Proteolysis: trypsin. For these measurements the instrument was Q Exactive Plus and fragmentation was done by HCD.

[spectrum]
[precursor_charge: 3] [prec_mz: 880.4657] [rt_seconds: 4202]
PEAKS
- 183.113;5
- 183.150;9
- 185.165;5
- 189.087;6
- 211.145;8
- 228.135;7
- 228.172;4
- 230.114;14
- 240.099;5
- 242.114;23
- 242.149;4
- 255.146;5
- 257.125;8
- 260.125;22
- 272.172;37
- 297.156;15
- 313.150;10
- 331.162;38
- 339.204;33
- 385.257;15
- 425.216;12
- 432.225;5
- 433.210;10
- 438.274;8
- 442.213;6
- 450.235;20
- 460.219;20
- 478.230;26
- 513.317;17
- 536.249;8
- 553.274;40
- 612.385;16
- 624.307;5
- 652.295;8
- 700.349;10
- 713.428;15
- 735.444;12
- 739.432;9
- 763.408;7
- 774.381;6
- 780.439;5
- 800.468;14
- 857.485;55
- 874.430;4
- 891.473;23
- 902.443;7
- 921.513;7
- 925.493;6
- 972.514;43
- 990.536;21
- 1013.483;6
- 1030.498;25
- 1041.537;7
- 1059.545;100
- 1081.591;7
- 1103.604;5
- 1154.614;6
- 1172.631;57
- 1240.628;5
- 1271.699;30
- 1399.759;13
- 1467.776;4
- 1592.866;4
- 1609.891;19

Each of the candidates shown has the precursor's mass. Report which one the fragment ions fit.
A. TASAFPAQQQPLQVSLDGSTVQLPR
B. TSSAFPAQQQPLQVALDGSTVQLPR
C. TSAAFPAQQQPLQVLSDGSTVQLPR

The answer is C, TSAAFPAQQQPLQVLSDGSTVQLPR. Totals of matched b and y ions: 21 for A, 10 for B and 23 for C.

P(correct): 99%
Explained peaks: 1059.55 = y10, 1172.63 = y11, 857.49 = y8, 972.51 = y9, 553.27 = internal PAQQQ, 331.16 = b4, 272.17 = y2, 339.20 = internal QPL, 1271.70 = y12, 478.23 = b5, 1030.50 = b10, 242.11 = b3-H2O, 260.13 = b3, 450.24 = a5, 460.22 = b5-H2O, 1609.89 = y15, 513.32 = y4, 612.39 = y5, 713.43 = y6, 385.26 = y3, 297.16 = internal PAQ, 800.47 = y7, 230.11 = internal SAA, 1399.76 = y13, 425.22 = internal PAQQ, 313.15 = b4-H2O, 183.15 = internal PL-CO, 211.15 = internal PL, 257.13 = internal QQ, 438.27 = internal PLQV, 1081.59 = y20 2+, 228.14 = internal QV, 902.44 = b9, 1041.54 = y10-H2O, 1154.61 = y11-H2O, 189.09 = b2, 774.38 = b8, 1240.63 = b12, 255.15 = y2-NH3, 1592.87 = y15-NH3, 1467.78 = b14, 242.15 = internal LQ